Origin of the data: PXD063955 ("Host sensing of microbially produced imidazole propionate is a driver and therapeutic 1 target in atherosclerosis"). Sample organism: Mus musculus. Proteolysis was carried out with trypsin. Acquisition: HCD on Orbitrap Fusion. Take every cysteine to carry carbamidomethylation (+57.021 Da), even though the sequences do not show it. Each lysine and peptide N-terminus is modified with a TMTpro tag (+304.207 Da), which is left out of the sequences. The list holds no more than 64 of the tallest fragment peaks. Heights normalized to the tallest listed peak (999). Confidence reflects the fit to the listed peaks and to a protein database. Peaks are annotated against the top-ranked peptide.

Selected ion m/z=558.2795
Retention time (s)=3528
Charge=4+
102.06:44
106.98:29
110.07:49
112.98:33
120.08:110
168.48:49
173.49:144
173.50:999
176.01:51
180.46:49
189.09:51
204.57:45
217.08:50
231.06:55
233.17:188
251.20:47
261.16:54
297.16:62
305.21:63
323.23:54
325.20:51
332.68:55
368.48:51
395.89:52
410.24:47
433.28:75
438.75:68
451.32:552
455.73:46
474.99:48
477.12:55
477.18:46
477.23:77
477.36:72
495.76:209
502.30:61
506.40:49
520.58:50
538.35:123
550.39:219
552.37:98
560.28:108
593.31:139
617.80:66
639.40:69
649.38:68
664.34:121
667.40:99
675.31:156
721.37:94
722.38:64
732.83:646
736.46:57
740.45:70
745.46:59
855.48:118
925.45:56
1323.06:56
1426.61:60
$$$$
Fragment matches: 732.83 (b(10)^2) | 451.32 (y(1)) | 495.76 (b(6)^2) | 675.31 (b(9)^2) | 560.28 (b(7)^2) | 667.40 (y(3)) | 552.37 (y(2)) | 649.38 (y(3)-H2O) | 617.80 (b(8)^2) | 305.21 (intact tag) | 325.20 (y(3)-H2O^2) | 102.06 (immonium E)
Possible peptides:
* RVAEDDEDDDVDTK	very strong
Formula: C79[13C]14H150N20[15N]4O38
Matched intensity: 34%
Backbone bonds with an ion: 8 of 13
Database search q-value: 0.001
Stretches of unproven order: R1-D6